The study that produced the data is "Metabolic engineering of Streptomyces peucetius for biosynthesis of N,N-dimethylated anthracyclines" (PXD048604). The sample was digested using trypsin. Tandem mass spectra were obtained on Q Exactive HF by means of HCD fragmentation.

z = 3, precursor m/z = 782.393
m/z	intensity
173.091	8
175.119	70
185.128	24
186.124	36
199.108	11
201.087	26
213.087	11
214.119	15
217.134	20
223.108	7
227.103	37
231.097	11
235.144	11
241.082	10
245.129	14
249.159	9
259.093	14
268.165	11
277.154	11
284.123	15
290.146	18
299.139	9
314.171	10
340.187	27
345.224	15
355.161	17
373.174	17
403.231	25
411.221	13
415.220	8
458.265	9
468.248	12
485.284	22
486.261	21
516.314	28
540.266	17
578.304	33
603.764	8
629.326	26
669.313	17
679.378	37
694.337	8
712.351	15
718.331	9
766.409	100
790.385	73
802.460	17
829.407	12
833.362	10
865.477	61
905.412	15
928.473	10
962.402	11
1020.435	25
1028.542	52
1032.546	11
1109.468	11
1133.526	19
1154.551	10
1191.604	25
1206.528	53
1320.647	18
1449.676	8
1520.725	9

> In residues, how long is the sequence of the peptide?
Residues: 20.

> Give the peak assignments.
173.09 internal TA, 175.12 y1, 185.13 b2, 199.11 internal PE-CO, 201.09 internal AE, 213.09 internal ET-H2O, 227.10 internal PE, 231.10 internal ET, 241.08 internal EE-H2O, 249.16 internal YL-CO, 259.09 internal EE, 277.15 internal YL, 290.15 y2, 314.17 b3, 340.19 internal PEI, 373.17 internal AETA, 403.23 y3, 411.22 internal APEI, 415.22 b4, 458.27 a5, 468.25 b5-H2O, 486.26 b5, 516.31 y4, 540.27 internal PEIAE, 669.31 internal PEIAEE, 679.38 y5, 694.34 b7-H2O, 712.35 b7, 766.41 y6, 865.48 y7, 1028.54 y8, 1154.55 b11, 1191.60 y9, 1320.65 y10, 1520.73 y12

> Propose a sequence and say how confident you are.
IAETAPEIAEEYYVSYLLDR
Match probability: 99%

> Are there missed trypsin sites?
None present.

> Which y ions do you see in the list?
y1, y2, y3, y4, y5, y6, y7, y8, y9, y10 and y12.